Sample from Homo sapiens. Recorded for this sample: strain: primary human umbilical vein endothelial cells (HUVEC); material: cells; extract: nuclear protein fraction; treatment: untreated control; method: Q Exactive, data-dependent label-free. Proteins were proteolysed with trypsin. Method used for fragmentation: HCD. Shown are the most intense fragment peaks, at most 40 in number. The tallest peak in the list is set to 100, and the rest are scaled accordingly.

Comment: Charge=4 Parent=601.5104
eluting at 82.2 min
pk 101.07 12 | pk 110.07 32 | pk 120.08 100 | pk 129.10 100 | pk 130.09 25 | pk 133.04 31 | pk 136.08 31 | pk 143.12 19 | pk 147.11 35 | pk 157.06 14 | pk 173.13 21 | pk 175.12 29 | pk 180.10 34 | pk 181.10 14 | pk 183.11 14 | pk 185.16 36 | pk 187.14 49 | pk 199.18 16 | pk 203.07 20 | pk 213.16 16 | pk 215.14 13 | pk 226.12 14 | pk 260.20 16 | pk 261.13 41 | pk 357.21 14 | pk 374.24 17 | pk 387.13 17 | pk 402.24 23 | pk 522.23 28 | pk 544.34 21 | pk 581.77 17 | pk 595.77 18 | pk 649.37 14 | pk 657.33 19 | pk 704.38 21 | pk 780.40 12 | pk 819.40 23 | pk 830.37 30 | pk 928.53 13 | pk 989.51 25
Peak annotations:
147.11 → y1 +K
260.20 → y2 +L
374.24 → y3 +N
544.34 → y5 +GL
704.38 → y6 +C[Carbamidomethyl]
819.40 → y7 +D
357.21 → b3 +DKL
657.33 → b5 +YH
522.23 → b8^2 +PEC[Carbamidomethyl]
595.77 → b9^2 +F
129.10 → y1-H2O
130.09 → y1-NH3
226.12 → b2-H2O
387.13 → PEC[Carbamidomethyl] internal
110.07 → Imm-H
120.08 → Imm-F
133.04 → Imm-C(cam)
136.08 → Imm-Y
Best hit: DKLYHPEC[Carbamidomethyl]FM[Oxidation]C[Carbamidomethyl]SDC[Carbamidomethyl]GLNLK
Estimated confidence: 99%
Monoisotopic mass: 2402.0163 Da | Precursor error: -1.6 ppm | Share of listed intensity explained: 54% | Backbone bonds with an ion: 10 of 18 | Measured neutral mass: 2402.012 Da | Order taken from the database: D1-L3, Y4-H5, P6-C8, M10-S12, G15-L16